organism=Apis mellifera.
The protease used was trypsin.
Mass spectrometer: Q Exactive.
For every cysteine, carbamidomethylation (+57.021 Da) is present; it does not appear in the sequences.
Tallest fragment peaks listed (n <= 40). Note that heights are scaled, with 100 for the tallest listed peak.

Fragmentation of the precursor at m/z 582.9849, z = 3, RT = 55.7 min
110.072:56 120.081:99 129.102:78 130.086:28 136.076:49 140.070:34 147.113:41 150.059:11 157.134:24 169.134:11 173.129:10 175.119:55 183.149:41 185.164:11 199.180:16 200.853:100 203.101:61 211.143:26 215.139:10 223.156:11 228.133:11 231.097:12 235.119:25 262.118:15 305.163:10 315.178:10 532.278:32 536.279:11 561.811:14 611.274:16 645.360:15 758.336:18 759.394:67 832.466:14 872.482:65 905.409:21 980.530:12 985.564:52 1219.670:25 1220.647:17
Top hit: TEPLSPHLLNLEVER (0.99)
Calculated mass: 1745.9312 Da; Mass error: +1.0 ppm; Share of listed intensity explained: 37%; Bond coverage: 9 of 14; Order taken from the database: T1-E2, P3-S5, E12-E14
Assignments: 175.119 = y1 +R | 532.278 = y4 +EVE | 645.360 = y5 +L | 759.394 = y6 +N | 872.482 = y7 +L | 985.564 = y8 +L | 561.811 = y9²⁺ +H | 1219.670 = y10 +P | 231.097 = b2 +TE | 203.101 = a2 | 110.072 = immonium H